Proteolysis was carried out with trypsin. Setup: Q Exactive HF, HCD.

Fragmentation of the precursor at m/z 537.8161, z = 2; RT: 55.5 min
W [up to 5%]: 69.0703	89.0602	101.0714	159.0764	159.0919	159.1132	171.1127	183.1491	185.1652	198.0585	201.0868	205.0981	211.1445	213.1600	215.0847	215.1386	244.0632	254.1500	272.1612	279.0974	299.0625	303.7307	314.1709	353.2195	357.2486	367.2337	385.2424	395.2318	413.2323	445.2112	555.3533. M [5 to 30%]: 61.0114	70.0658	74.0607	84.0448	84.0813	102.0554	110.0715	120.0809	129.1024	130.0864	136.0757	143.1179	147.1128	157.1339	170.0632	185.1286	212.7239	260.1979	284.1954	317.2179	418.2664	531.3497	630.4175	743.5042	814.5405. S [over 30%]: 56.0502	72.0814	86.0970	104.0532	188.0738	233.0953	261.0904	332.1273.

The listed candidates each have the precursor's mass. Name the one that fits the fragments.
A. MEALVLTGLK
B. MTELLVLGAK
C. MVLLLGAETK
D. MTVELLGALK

Choice A (MEALVLTGLK). Matched b and y ions by option: 11 for A, 3 for B, 1 for C and 3 for D.

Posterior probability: 0.99
Labelled peaks: 72.08 = imm V | 74.06 = imm T | 84.04 = imm E-H2O | 84.08 = imm K-NH3 | 86.10 = imm L/I | 102.06 = imm E | 104.05 = imm M | 129.10 = y1-H2O | 130.09 = y1-NH3 | 143.12 = internal-GL-CO | 147.11 = y1 | 157.13 = internal-AL-CO | 159.08 = internal-TG | 171.11 = internal-GL | 185.13 = internal-AL | 185.17 = internal-LV-CO | 201.09 = internal-EA | 213.16 = internal-LV | 215.14 = internal-LT | 233.10 = a2 | 254.15 = internal-LTG-H2O | 260.20 = y2 | 261.09 = b2 | 272.16 = internal-LTG | 284.20 = internal-ALV | 314.17 = internal-EAL | 317.22 = y3 | 332.13 = b3 | 385.24 = internal-LTGL | 418.27 = y4 | 445.21 = b4 | 531.35 = y5 | 630.42 = y6 | 743.50 = y7 | 814.54 = y8